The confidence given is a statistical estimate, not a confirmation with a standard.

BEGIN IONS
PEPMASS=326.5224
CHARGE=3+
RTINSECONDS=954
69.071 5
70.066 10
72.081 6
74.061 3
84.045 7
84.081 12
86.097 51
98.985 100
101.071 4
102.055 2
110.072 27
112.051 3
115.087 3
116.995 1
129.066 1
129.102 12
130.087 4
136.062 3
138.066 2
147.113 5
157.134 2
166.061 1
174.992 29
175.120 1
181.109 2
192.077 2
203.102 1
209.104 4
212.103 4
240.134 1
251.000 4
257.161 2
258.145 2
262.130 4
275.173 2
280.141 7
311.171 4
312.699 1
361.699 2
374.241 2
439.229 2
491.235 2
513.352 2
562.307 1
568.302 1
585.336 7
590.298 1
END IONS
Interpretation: IAAHPNVQK [secure, 99%]
Molecular formula: C43H72N14O12
Calculated monoisotopic mass: 976.5454 Da
Mass error: -0.0 ppm
Intensity explained: 48%
Backbone bonds with an ion: 5 of 8
Protein match: Utrophin (UTRN, P46939)
Protein's organism: Homo sapiens
Observed mass: 976.545 Da
Peak annotations:
imm(P)	70.066
imm(V)	72.081
y1++	74.061
imm(Q-NH3)	84.045
imm(K-NH3)	84.081
imm(L/I)	86.097
imm(Q)	101.071
imm(H)	110.072
y1-H2O	129.102
y1-NH3	130.087
y1	147.113
a2	157.134
y2-H2O	257.161
y2-NH3	258.145
y2	275.173
AAH internal	280.141
PNV internal	311.171
y6++	361.699
y3	374.241
PNVQ internal	439.229
y5	585.336

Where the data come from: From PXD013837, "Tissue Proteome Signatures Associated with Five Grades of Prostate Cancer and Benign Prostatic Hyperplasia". Sample species: Homo sapiens. Experimental condition: material: prostate tissue; clinical group: benign prostatic hyperplasia. Enzyme: trypsin. Acquired on Q Exactive with HCD.